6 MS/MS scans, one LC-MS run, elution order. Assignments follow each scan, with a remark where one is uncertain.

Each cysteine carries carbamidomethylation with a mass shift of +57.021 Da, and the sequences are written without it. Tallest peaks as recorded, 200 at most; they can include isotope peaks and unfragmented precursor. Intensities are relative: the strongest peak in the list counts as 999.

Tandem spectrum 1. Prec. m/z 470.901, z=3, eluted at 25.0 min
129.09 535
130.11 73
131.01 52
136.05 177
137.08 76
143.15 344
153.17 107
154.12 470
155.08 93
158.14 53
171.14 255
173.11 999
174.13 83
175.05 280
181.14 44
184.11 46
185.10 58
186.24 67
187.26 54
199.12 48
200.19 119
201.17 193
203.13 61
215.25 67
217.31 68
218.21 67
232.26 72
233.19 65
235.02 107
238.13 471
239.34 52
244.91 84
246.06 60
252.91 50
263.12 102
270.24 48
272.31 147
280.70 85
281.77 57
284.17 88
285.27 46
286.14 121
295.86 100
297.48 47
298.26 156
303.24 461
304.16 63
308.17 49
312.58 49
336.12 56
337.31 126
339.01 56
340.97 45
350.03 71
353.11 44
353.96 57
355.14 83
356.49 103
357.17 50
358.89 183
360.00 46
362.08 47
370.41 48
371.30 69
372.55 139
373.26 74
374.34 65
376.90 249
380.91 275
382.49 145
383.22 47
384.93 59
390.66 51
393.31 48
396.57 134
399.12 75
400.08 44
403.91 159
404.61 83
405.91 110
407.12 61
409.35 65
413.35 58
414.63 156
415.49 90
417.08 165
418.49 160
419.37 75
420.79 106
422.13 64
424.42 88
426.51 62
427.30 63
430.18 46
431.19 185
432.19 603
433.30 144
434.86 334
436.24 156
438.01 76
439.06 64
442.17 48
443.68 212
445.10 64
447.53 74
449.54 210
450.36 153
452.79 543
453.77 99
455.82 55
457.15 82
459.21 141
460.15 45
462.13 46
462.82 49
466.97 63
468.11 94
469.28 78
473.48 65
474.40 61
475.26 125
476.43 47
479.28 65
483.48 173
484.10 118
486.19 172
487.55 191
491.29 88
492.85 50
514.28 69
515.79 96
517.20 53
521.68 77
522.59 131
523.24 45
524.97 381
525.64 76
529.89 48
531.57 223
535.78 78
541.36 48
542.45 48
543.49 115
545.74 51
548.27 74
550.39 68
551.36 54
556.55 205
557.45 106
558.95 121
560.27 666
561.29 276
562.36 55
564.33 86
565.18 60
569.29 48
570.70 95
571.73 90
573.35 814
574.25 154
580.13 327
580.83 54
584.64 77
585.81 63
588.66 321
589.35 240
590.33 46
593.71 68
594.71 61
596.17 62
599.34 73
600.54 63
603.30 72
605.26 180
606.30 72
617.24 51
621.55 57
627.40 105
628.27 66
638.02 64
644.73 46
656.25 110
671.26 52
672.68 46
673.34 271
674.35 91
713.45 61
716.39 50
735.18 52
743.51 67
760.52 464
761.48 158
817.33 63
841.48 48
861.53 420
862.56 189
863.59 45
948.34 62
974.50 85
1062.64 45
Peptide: SM[+15.9949]DSLTSIKEQR, probability 0.99
Marked peaks: y1+ at 175.05; b2+ at 235.02; y2-NH3+ at 286.14; y2+ at 303.24; y5++ at 337.31; b3+ at 350.03; y6++ at 380.91; y7++ at 431.19; y3+ at 432.19; y3+ isotope at 433.30; y9++ at 531.57; y4+ at 560.27; y4+ isotope at 561.29; y10++ at 588.66; y5+ at 673.34; y5+ isotope at 674.35; y6+ at 760.52; y6+ isotope at 761.48; y7+ at 861.53; y7+ isotope at 862.56; y8+ at 974.50

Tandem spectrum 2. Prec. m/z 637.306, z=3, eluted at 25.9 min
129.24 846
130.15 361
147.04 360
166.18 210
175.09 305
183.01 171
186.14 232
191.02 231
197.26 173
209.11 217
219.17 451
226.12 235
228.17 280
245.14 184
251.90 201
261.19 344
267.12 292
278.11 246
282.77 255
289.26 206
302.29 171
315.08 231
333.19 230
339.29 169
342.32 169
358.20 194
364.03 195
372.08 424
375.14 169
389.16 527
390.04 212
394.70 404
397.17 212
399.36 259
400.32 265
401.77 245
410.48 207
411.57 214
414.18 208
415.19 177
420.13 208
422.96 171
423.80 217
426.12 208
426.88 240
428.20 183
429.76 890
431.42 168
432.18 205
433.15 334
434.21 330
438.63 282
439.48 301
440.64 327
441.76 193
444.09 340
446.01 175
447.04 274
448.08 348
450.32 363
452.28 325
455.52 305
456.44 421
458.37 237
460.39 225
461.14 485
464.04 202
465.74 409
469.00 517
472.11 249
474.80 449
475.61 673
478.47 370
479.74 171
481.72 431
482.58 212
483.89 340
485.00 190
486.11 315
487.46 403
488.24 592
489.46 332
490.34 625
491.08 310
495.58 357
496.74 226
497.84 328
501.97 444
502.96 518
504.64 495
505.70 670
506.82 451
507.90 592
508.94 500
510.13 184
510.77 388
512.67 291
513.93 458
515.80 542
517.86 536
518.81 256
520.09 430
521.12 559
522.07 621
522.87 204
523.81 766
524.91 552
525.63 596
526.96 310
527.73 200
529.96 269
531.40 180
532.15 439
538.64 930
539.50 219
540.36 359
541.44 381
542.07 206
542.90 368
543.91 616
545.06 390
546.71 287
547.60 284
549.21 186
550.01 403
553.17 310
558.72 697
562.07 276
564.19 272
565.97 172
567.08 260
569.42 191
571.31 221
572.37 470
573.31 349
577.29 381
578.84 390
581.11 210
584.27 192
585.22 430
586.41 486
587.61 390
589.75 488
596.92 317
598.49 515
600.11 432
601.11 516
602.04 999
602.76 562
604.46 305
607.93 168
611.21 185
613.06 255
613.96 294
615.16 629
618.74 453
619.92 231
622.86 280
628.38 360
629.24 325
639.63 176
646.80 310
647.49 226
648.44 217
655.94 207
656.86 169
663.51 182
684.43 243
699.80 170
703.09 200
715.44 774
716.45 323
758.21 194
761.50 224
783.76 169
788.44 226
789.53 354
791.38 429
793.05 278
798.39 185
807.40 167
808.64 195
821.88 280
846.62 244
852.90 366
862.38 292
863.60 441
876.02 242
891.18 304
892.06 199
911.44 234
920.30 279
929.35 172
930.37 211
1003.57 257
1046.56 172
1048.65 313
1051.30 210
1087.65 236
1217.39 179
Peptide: MSTKEVDEQM[+15.9949]INVQNK, probability 0.50 / MSTKEVDEQM[+15.9949]LNVQNK, probability 0.50
The I/L forms fit the peaks equally well.
Marked peaks, assuming the first: y1+ at 147.04; a2+ at 191.02; b2+ at 219.17; y2+ at 261.19; b5++ at 289.26; y3+ at 389.16; b4+ at 448.08; y4+ at 488.24; b5+ at 577.29; b10++ at 598.49; y6+ at 715.44; y6+ isotope at 716.45; b13++ at 761.50; b7+ at 791.38; y14++ at 846.62; y7+ at 862.38; b8+ at 920.30

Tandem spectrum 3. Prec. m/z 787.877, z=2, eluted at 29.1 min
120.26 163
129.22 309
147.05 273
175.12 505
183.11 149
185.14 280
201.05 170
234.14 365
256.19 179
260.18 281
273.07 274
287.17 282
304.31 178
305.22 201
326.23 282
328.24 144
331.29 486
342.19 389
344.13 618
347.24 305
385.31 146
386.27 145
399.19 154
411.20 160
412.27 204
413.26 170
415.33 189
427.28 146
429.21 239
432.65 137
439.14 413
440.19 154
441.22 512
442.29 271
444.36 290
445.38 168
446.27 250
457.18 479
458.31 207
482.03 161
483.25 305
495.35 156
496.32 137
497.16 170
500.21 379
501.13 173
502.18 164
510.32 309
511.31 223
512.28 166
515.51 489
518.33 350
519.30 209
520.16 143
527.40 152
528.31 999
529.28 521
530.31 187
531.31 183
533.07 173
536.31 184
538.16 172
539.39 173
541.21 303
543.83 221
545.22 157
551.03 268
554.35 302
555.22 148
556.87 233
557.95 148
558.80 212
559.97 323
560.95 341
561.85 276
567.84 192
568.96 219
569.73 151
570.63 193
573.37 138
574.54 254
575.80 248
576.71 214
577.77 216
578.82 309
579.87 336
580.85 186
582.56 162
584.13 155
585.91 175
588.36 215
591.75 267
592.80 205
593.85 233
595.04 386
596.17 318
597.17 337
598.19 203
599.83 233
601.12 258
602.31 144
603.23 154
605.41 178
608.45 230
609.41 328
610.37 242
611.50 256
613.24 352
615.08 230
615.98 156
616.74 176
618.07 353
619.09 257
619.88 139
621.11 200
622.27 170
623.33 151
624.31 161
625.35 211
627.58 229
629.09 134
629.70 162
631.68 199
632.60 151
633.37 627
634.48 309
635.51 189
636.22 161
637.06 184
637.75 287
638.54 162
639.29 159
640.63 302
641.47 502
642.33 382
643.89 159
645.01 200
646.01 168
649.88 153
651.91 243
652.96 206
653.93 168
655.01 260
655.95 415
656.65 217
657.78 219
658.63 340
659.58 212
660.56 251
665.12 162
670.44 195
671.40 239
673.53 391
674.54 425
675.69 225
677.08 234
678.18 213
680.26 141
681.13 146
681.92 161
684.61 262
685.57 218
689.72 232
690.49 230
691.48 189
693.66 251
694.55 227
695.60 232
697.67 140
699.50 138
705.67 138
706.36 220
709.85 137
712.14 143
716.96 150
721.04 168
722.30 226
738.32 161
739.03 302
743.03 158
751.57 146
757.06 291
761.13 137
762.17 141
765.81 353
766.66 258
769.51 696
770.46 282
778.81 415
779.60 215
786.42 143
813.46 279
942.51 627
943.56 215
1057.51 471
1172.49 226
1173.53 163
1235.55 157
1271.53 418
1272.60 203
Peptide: FRVDDETTTTSFR, probability 0.99
Marked peaks: y1+ at 175.12; b2-NH3+ at 287.17; y2-NH3+ at 305.22; y4+ at 510.32; b4+ at 518.33; b5+ at 633.37; b5+ isotope at 634.48; precursor-H2O++ at 778.81; y7+ at 813.46; y8+ at 942.51; y8+ isotope at 943.56; y9+ at 1057.51; y10+ at 1172.49; y10+ isotope at 1173.53; b11-H2O+ at 1235.55; y11+ at 1271.53; y11+ isotope at 1272.60

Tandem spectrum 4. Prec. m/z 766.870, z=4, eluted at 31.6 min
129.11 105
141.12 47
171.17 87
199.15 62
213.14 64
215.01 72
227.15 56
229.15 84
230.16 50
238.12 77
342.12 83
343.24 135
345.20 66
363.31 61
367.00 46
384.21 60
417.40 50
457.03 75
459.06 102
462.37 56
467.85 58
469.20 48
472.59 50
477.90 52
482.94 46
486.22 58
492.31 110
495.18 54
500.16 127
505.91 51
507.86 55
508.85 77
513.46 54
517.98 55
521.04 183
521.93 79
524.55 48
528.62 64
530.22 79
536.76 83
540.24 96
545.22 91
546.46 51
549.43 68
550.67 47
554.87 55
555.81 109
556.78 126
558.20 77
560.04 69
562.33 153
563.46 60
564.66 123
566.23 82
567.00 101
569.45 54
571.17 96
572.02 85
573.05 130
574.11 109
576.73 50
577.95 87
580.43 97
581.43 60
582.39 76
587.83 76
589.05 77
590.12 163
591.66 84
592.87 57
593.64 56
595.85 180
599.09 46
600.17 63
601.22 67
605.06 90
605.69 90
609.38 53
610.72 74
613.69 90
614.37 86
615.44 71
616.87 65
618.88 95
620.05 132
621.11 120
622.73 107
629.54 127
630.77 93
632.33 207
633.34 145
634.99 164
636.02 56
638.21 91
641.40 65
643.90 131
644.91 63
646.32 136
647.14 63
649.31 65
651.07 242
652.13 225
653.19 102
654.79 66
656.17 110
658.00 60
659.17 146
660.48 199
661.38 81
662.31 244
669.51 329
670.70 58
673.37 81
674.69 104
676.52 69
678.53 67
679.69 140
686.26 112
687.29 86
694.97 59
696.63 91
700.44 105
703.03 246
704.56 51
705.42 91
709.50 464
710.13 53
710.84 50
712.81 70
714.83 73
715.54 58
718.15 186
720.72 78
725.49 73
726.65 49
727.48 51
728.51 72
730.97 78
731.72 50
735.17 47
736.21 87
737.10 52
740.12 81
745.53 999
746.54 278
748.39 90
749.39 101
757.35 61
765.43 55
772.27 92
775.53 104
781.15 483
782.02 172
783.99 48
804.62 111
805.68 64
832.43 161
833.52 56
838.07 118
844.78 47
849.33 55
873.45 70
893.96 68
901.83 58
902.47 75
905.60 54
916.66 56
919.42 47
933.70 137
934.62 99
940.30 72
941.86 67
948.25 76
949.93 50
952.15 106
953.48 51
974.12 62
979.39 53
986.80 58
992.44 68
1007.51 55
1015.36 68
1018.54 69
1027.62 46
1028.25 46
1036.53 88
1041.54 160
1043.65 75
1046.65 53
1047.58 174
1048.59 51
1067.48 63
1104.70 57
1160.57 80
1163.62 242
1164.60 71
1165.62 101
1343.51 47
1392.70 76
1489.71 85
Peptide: RYEIVNGTTEVELAPEDDTKVDQGEEK, probability 0.99
Marked peaks: a1+ or y1-H2O+ at 129.11; y4+ at 462.37; b4-NH3+ at 545.22; b4+ at 562.33; b4+ isotope at 563.46; y5+ at 590.12; y6+ at 705.42; y13++ at 745.53; b6+ at 775.53; y14++ at 781.15; b7+ at 832.43; b7+ isotope at 833.52; b10+ at 1163.62; b10+ isotope at 1164.60; y12+ at 1392.70; y13+ at 1489.71

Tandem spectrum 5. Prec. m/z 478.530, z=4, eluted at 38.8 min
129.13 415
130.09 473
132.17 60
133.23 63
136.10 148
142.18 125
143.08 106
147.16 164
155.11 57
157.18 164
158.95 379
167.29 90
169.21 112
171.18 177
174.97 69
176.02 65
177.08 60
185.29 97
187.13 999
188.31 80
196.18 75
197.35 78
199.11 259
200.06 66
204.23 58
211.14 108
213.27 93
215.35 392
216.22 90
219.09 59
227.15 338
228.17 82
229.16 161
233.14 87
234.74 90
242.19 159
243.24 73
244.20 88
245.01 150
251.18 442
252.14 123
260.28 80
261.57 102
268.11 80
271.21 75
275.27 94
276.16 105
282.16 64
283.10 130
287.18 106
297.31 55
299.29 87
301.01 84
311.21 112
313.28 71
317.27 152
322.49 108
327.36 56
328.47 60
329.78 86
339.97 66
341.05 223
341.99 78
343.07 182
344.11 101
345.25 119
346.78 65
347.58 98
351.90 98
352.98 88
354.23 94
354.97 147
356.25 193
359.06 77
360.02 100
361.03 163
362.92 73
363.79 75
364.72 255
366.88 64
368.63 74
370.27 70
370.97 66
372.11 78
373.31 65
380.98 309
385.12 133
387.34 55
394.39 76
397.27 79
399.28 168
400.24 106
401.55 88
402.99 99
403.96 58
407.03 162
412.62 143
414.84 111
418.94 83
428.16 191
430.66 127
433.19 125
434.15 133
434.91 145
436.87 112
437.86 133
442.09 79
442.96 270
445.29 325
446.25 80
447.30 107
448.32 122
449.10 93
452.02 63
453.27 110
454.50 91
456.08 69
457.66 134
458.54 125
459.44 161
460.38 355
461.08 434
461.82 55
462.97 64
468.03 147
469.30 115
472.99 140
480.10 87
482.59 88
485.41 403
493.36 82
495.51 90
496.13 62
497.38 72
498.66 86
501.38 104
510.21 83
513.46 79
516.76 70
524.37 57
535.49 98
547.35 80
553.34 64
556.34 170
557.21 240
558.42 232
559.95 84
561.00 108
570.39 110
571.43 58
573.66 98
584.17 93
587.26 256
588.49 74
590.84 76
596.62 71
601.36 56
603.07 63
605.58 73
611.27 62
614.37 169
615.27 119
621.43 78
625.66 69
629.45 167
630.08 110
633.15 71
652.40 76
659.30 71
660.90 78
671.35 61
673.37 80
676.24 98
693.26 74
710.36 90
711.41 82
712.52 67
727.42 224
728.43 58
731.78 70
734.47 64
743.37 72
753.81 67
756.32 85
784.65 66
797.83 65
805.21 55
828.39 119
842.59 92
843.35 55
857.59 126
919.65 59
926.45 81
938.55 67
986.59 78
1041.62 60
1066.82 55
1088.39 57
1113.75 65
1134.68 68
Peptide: unknown

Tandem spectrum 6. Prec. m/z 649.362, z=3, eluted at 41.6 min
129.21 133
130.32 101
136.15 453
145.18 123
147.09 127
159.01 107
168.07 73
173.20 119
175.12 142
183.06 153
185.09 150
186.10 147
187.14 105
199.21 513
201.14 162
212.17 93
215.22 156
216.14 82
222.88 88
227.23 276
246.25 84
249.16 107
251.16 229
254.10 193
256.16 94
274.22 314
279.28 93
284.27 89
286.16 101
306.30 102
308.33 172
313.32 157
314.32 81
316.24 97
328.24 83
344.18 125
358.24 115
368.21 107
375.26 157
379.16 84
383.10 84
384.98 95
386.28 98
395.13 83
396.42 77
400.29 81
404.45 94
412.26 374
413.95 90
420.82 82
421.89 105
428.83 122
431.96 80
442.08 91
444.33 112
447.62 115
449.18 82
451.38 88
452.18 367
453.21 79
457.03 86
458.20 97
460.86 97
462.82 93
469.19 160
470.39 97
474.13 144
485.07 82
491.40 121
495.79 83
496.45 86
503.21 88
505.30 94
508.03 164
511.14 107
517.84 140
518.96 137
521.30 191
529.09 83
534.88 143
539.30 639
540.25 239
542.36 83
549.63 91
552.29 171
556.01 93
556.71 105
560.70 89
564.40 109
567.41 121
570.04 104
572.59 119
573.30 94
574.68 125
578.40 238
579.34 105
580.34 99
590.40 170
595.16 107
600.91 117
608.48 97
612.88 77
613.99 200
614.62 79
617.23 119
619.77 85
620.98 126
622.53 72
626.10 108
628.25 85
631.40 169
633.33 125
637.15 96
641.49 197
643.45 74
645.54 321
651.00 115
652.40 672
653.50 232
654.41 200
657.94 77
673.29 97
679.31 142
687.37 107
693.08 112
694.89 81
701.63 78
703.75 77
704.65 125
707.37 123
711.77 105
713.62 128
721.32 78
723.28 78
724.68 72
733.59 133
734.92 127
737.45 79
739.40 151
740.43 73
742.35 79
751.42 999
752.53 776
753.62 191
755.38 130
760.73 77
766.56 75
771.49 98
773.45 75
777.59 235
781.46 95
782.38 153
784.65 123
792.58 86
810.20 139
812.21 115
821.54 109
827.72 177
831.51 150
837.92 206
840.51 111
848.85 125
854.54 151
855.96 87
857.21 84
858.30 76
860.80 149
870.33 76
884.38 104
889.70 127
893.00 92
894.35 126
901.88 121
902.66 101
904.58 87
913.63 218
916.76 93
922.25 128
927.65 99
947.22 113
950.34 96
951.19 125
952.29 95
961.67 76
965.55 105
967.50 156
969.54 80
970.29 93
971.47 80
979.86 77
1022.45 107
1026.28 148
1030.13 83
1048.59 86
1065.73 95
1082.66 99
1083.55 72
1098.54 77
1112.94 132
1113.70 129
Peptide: LITPNTVTQNIVLSGYGR, probability 0.99
Marked peaks: immonium Y at 136.15; y1+ at 175.12; a2+ at 199.21; b2+ at 227.23; b3+ at 328.24; y3+ at 395.13; y4+ at 452.18; y4+ isotope at 453.21; b5-H2O+ or y5-H2O+ at 521.30; y5+ or b5+ at 539.30; precursor-H2O+++ at 643.45; y6+ at 652.40; y6+ isotope at 653.50; y13++ or b13++ at 704.65; y7+ at 751.42; b8+ at 840.51; b10+ at 1082.66; b10+ isotope at 1083.55

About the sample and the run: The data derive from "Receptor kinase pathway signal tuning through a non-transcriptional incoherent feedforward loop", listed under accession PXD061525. In terms of species, the sample is from Arabidopsis thaliana. Experimental condition: treatment: CLE45 peptide; material: seedlings; dose: 20 nM; time: 2 h treatment; extract: anti-GFP immunoprecipitate, MAKR5 gel band 60-100 kDa. Cleavage enzyme: trypsin. The instrument used was Orbitrap Fusion. MS2 resolution: low (0.5 m/z tolerance).